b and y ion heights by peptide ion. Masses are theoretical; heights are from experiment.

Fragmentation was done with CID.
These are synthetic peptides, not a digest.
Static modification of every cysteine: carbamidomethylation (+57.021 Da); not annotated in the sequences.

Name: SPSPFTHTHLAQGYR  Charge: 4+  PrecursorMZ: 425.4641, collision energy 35
{175.119, 5} y1+
{185.092, 17} b2+
{198.106, 1} y3++
{262.135, 3} y4++
{272.124, 2} b3+
{282.152, 1} y7+++
{297.653, 3} y5++
{331.491, 1} b9+++
{338.182, 3} y2+
{354.195, 6} y6++
{361.521, 3} y9+++
{369.177, 8} b4+
{369.186, 8} b10+++
{377.680, 4} b7++
{392.865, 25} b11+++
{395.204, 16} y3+
{435.551, 2} b12+++
{444.227, 6} y11+++
{454.558, 1} b13+++
{473.249, 5} y8++
{476.577, 23} y12+++
{496.733, 14} b9++
{505.588, 100} y13+++
{508.913, 4} b14+++
{516.245, 3} b5+
{523.262, 25} y4+
{537.939, 25} y14+++
{541.778, 8} y9++
{553.275, 8} b10++
{588.793, 4} b11++
{592.302, 8} y10++
{594.299, 8} y5+
{617.293, 1} b6+
{652.823, 1} b12++
{665.836, 4} y11++
{681.333, 1} b13++
{707.383, 2} y6+
{714.363, 5} y12++
{754.352, 1} b7+
{757.879, 1} y13++
{762.865, 1} b14++
{806.405, 1} y14++
{844.442, 1} y7+
{855.400, 1} b8+
{945.490, 1} y8+
{992.458, 1} b9+

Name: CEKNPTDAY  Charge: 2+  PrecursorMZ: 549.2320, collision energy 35
{182.081, 12} y1+
{253.118, 14} y2+
{290.081, 6} b2+
{315.139, 1} b5++
{365.663, 1} b6++
{368.145, 5} y3+
{418.175, 4} b3+
{423.177, 21} b7++
{458.695, 100} b8++
{469.193, 1} y4+
{469.217, 1} y8++
{532.218, 20} b4+
{566.246, 11} y5+
{629.271, 1} b5+
{680.289, 4} y6+
{730.319, 11} b6+
{808.384, 10} y7+
{845.346, 25} b7+
{916.383, 14} b8+
{937.426, 1} y8+

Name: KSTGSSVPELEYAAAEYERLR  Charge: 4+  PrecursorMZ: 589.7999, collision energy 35
{175.119, 1} y1+
{191.787, 1} y4+++
{216.134, 1} b2+
{222.656, 1} y3++
{246.142, 1} y5+++
{274.637, 1} b6++
{287.177, 1} y4++
{288.203, 1} y2+
{289.156, 1} y6+++
{317.182, 1} b3+
{324.172, 6} b7++
{360.193, 1} y9+++
{368.709, 1} y5++
{372.698, 2} b8++
{374.203, 1} b4+
{414.547, 2} y10+++
{433.230, 1} y6++
{437.219, 2} b9++
{444.304, 1} y3+
{457.561, 2} y11+++
{461.235, 2} b5+
{468.749, 2} y7++
{493.761, 8} b10++
{495.256, 7} y12+++
{504.267, 9} y8++
{538.270, 2} y13+++
{539.786, 7} y9++
{548.267, 12} b6+
{558.283, 12} b11++
{573.347, 4} y4+
{603.644, 2} y15+++
{621.317, 24} y10++
{632.655, 2} y16+++
{639.814, 6} b12++
{647.336, 63} b7+
{675.333, 4} b13++
{680.673, 1} y18+++
{685.839, 26} y11++
{690.332, 2} b19+++
{710.851, 2} b14++
{714.355, 2} y19+++
{736.410, 1} y5+
{742.381, 14} y12++
{743.366, 5} y20+++
{744.389, 2} b8+
{746.370, 1} b15++
{806.902, 7} y13++
{810.891, 1} b16++
{855.428, 100} y14++
{865.453, 1} y6+
{873.431, 4} b9+
{892.423, 1} b17++
{904.963, 1} y15++
{936.490, 1} y7+
{948.479, 1} y16++
{986.515, 1} b10+
{1007.527, 1} y8+
{1020.505, 1} y18++
{1071.029, 1} y19++
{1078.564, 1} y9+
{1091.537, 1} b20++
{1115.558, 1} b11+

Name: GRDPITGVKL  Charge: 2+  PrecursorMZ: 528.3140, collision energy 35
{214.130, 2} b2+
{259.171, 1} y5++
{260.197, 19} y2+
{270.150, 1} b5++
{320.674, 1} b6++
{329.157, 28} b3+
{349.185, 2} b7++
{359.265, 1} y3+
{364.239, 1} y7++
{398.719, 3} b8++
{416.287, 4} y4+
{426.210, 1} b4+
{462.767, 8} b9++
{517.334, 6} y5+
{539.294, 8} b5+
{630.419, 1} y6+
{640.341, 8} b6+
{697.363, 14} b7+
{727.471, 25} y7+
{796.431, 100} b8+
{842.498, 2} y8+
{924.526, 4} b9+
{998.599, 1} y9+

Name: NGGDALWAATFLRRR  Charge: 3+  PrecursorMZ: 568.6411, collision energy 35
{166.114, 1} y2++
{172.072, 3} b2+
{175.119, 1} y1+
{229.093, 3} b3+
{244.164, 1} y3++
{331.220, 1} y2+
{344.120, 7} b4+
{374.240, 2} y5++
{415.157, 4} b5+
{424.764, 5} y6++
{460.283, 15} y7++
{487.321, 3} y3+
{495.801, 52} y8++
{528.241, 8} b6+
{588.841, 100} y9++
{600.405, 1} y4+
{645.383, 45} y10++
{680.902, 42} y11++
{687.352, 1} b13++
{714.321, 3} b7+
{738.415, 58} y12++
{747.474, 1} y5+
{765.402, 3} b14++
{766.926, 76} y13++
{785.358, 1} b8+
{795.437, 47} y14++
{848.521, 1} y6+
{856.395, 1} b9+
{919.558, 1} y7+
{957.442, 1} b10+
{990.596, 1} y8+
{1289.759, 1} y10+
{1373.696, 1} b13+